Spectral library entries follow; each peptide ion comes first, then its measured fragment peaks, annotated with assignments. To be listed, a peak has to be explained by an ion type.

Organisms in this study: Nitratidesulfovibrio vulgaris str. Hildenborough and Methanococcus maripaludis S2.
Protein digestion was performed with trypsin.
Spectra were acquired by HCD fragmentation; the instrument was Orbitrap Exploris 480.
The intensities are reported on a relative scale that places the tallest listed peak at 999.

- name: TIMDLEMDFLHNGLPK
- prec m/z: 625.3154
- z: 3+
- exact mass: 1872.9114
M/Z	Height	ion
102.0557	18	imm(E)
104.0533	78	imm(M)
110.0721	21	imm(H)
120.0812	78	imm(F)
129.1029	59	y1-H2O
147.1138	33	y1
187.1448	999	a2
201.1240	60	internal DL-CO
215.1400	206	b2
219.0803	26	internal MD-CO
226.1560	40	y2-H2O
229.1184	41	internal DL
243.1361	46	internal LE
244.1663	263	y2
247.0758	139	internal MD
357.2531	17	y3
358.1601	45	internal DLE
360.1608	75	internal IMD
376.1173	15	internal EMD
414.2747	31	y4
422.2135	54	internal LHNG
461.2088	34	b4
489.2047	62	internal MDLE
512.2693	19	y9-NH3²⁺
528.3174	56	y5
586.3049	54	y10²⁺
641.8146	37	y11-H2O²⁺
650.8207	68	y11²⁺
665.3770	114	y6
707.3641	82	y12²⁺
764.8810	78	y13²⁺
778.4598	58	y7
821.4018	25	y14-H2O²⁺
830.4016	136	y14²⁺
925.5321	66	y8
1040.5569	133	y9
1171.5975	147	y10
1300.6395	81	y11
1413.7308	18	y12
Match probability: 99%

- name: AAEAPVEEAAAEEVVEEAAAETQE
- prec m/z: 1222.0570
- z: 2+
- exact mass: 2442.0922
M/Z	Height	ion
143.0817	241	b2
201.0874	238	internal AE
230.1141	926	internal TQ
258.1092	532	y2-H2O
259.0924	576	y2-NH3
272.1250	513	b3
276.1198	637	y2
326.1718	207	internal PVE
330.1298	182	internal EEA
343.1622	435	b4
358.1627	136	internal VEE
359.1576	197	y3-H2O
360.1412	277	y3-NH3
377.1679	999	y3
401.1659	154	internal EEAA
455.2142	350	internal PVEE
506.2103	281	y4
526.2523	422	internal PVEEA
539.2856	194	b6
559.2382	185	y5-H2O
577.2484	320	y5
597.2896	461	internal PVEEAA
630.2747	142	y6-H2O
648.2861	230	y6
668.3269	617	b7
719.3227	195	y7
797.3694	706	b8
830.3570	149	y8-H2O
868.4081	758	b9
939.4448	726	b10
977.4057	153	y9
1010.4831	469	b11
1139.5220	360	b12
1268.5682	373	b13
1367.6378	329	b14
1466.7133	165	b15
Match probability: 99%

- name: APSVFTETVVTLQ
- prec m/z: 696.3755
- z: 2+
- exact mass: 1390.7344
M/Z	Height	ion
101.0712	48	imm(Q)
102.0557	37	imm(E)
120.0809	69	imm(F)
130.0501	404	y1-NH3
141.1027	37	a2
147.0767	999	y1
183.1136	93	internal TV-H2O
187.1438	81	internal TL-CO
201.1240	53	internal TV
215.1401	84	internal TL
243.1337	77	y2-NH3
260.1614	312	y2
355.1990	43	b4
361.2084	78	y3
413.2785	47	internal VVTL
431.2314	57	internal PSVF
502.2693	65	b5
585.3030	44	b6-H2O
603.3193	48	b6
714.3455	54	b7-H2O
732.3605	95	b7
815.3954	231	b8-H2O
833.4081	193	b8
914.4663	274	b9-H2O
932.4750	213	b9
1013.5438	49	b10-H2O
1031.5502	89	b10
1114.5787	151	b11-H2O
Match probability: 99%